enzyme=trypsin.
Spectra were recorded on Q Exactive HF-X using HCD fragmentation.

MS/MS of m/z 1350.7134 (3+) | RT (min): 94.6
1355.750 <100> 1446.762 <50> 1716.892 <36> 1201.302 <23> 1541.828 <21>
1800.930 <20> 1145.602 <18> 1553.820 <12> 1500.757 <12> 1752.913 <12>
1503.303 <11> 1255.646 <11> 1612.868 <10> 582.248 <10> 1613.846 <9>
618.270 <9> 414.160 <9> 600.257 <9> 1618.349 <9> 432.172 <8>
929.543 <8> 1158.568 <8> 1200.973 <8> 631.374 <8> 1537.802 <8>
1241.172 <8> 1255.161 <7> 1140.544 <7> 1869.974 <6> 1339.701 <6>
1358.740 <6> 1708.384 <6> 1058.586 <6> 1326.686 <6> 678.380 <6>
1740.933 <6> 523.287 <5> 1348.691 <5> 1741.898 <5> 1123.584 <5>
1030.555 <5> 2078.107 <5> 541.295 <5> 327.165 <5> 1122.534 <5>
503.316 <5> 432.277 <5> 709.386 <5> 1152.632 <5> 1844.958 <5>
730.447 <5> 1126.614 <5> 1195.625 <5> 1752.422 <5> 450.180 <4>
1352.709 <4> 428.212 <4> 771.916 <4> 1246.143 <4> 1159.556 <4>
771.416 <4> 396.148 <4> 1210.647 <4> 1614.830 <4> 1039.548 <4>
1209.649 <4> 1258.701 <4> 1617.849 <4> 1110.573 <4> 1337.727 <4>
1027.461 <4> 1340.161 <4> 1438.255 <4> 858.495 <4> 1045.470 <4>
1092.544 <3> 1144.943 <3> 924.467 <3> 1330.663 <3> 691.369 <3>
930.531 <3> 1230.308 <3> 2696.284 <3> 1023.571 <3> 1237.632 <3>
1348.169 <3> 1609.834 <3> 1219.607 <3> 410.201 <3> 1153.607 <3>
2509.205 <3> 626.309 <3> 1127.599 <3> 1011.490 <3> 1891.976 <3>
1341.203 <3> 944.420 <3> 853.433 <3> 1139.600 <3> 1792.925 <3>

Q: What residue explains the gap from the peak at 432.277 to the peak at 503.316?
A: The spacing of 71.039 matches alanine (A), whose residue mass is 71.037.

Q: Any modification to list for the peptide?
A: Modifications to report: none.

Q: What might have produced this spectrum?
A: STSSSPAPTQTLPNSITQRLLEQAWPLSEAQVQASVVK
Reliability: almost certain

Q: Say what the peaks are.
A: y13 (1355.750), y26^2 (1446.762), y14 (1541.828), b34-H2O^2 (1800.930), y11 (1145.602), y28^2 (1553.820), y32^2 iso1 (1752.913), y27^2 (1503.303), y15 (1612.868), b7 (618.270), b7-H2O (600.257), y29^2 iso1 (1618.349), b5-H2O (432.172), y9 (929.543), b12 (1158.568), y6 (631.374), y22^2 (1241.172), b24^2 (1255.161), b12-H2O (1140.544), y17 (1869.974), b25-NH3^2 (1339.701), y31-NH3^2 (1708.384), y10 (1058.586), y13^2 (678.380), y16 (1740.933), y19-H2O (2078.107), internal PTQTL (541.295), internal PTQ (327.165), y5 (503.316), y4 (432.277), b35-NH3^2 (1844.958), y7 (730.447), y20^2 (1126.614), y32^2 (1752.422), b5 (450.180), internal PTQT (428.212), y14^2 iso1 (771.916), b24-H2O^2 (1246.143), y14^2 (771.416), b23-H2O^2 (1210.647), y19-H2O^2 (1039.548), y12 (1258.701), y29^2 (1617.849), y13-H2O (1337.727), b11-H2O (1027.461), y26-NH3^2 (1438.255), y8 (858.495), b11 (1045.470), b25^2 (1348.169), b23^2 (1219.607), internal PLSEAQ (626.309), y11-H2O (1127.599), b10 (944.420)

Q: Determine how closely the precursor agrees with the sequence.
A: Error in ppm: +2.8 (calculated m/z 1350.7096).

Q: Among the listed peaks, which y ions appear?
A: y4, y5, y6, y7, y8, y9, y10, y11, y12, y13, y14, y15, y16, y17, y20, y22, y26, y27, y28, y29 and y32.